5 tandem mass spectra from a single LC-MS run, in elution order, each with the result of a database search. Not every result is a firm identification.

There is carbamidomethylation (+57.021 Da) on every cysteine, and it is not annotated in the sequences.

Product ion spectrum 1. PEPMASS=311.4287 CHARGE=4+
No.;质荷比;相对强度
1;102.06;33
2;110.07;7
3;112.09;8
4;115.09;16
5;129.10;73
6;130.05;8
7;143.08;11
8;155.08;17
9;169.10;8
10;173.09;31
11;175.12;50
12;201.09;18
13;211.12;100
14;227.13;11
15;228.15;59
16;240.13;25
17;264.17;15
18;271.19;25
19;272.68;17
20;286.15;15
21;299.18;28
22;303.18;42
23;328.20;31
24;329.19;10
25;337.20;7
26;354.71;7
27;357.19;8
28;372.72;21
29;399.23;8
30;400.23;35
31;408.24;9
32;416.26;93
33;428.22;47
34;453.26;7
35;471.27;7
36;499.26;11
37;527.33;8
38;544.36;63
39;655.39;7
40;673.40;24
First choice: ARAEAAEKLQR (confidence 99%)
Fragment assignments:
211.12	b2-NH3
416.26	y3
544.36	y4
228.15	b2
175.12	y1
428.22	b4
303.18	y2
400.23	a4
102.06	immonium E
328.20	y5-H2O(2+)
173.09	internal AE-CO
299.18	b3
271.19	a3
673.40	y5
372.72	y6(2+)
201.09	internal AE
272.68	y4(2+)
115.09	internal AA-CO
286.15	y2-NH3
264.17	y4-NH3(2+)
499.26	b5
143.08	internal AA
408.24	y7(2+)
399.23	y3-NH3
112.09	immonium R-NH3
357.19	internal RAE
527.33	y4-NH3
471.27	a5
655.39	y5-H2O
337.20	y5(2+)

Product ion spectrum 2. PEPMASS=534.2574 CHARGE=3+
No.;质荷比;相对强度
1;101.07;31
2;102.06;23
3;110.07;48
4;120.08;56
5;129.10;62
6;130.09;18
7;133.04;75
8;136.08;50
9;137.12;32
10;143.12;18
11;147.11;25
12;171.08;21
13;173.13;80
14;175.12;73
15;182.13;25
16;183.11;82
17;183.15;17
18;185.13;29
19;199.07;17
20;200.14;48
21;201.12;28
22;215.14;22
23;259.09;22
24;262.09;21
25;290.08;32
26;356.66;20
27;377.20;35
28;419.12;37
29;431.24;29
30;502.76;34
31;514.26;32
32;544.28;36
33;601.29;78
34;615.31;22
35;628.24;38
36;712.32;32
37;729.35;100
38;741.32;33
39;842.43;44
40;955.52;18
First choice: Q[+0.9840]VCEQLIQSHMAR (confidence 55%); else QVCEQ[+0.9840]LIQSHMAR (confidence 40%)
The peaks do not settle the modification site.
Fragment assignments, assuming the first:
729.35	y6
601.29	y5
133.04	immonium C(cam)
175.12	y1
110.07	immonium H
842.43	y7
628.24	b5-H2O
377.20	y3
741.32	b6-H2O
514.26	y4
712.32	y6-NH3
101.07	immonium Q
201.12	a2
102.06	a1
356.66	y6-NH3(2+)
955.52	y8

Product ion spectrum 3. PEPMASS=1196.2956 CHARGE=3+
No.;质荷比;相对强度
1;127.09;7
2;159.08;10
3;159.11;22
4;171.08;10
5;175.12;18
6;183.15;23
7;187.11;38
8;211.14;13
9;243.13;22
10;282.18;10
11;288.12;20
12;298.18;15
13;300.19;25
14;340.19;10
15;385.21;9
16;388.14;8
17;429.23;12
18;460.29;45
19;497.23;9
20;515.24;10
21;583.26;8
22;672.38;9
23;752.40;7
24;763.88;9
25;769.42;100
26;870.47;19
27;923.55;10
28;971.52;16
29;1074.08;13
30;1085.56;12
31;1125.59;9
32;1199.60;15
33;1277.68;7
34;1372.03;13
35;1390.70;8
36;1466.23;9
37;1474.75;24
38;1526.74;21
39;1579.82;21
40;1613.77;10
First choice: SVIEPLPVTPTRDVATSPISPTENNTTPPDALTR (confidence 90%)
Fragment assignments:
769.42	y7
460.29	y4
187.11	b2
300.19	b3
1474.75	y28(2+)
183.15	internal PL-CO
243.13	internal IE
159.11	a2
1526.74	y14
1579.82	y30(2+)
870.47	y8
175.12	y1
971.52	y9
298.18	internal PVT
1199.60	y11
211.14	internal PL
1085.56	y10
429.23	b4
282.18	b3-H2O
1613.77	y15
340.19	internal IEP
763.88	y14(2+)
385.21	y7(2+)
1466.23	y28-NH3(2+)
752.40	y7-NH3

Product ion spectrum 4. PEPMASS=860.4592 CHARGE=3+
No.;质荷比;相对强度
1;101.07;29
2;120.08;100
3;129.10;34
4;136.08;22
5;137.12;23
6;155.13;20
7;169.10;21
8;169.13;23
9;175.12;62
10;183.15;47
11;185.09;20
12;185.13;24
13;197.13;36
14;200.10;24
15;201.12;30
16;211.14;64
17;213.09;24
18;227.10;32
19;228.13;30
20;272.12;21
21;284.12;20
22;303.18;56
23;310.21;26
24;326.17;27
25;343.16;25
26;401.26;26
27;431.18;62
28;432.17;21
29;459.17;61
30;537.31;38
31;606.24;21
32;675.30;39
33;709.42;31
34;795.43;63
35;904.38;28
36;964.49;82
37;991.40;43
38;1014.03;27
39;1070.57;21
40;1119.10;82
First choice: AGVDPLVPLRSLGLSLSGGDQEDAGR (confidence 90%)
Fragment assignments:
1119.10	y22(2+)
964.49	y19(2+)
175.12	y1
303.18	y3
991.40	y10
675.30	y6
228.13	b3
101.07	a2
904.38	y9
326.17	internal DPL
1014.03	y20(2+)
310.21	internal PLV
343.16	b4
272.12	internal GVD
1070.57	y21(2+)

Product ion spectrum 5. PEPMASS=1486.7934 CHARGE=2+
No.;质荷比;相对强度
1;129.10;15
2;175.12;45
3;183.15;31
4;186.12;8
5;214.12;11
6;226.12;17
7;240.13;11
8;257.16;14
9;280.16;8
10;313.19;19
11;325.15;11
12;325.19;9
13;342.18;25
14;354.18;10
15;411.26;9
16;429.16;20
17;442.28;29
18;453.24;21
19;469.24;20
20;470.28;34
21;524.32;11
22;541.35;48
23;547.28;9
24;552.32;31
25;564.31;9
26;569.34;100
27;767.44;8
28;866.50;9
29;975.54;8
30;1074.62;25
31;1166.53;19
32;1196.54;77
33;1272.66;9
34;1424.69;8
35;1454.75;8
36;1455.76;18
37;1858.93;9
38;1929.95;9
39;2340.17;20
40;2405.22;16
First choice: KQNVVPTVLALGSDVDM[+15.9949]DVLTTLSLGDR (confidence 90%)
Fragment assignments:
569.34	b5
541.35	a5
175.12	y1
470.28	b4
552.32	b5-NH3
442.28	a4
342.18	internal QNV
1074.62	y10
453.24	b4-NH3
313.19	internal NVV
257.16	b2
240.13	b2-NH3
354.18	b3-NH3
1858.93	y18-CH4SO
547.28	y5
411.26	internal PTVL
866.50	b8
767.44	b7
975.54	y9

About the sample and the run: Species of origin: Homo sapiens. Experimental condition: material: breast tumour tissue (FFPE) spiked with super-SILAC mix. Protease used: trypsin. Precursor fragmentation: HCD.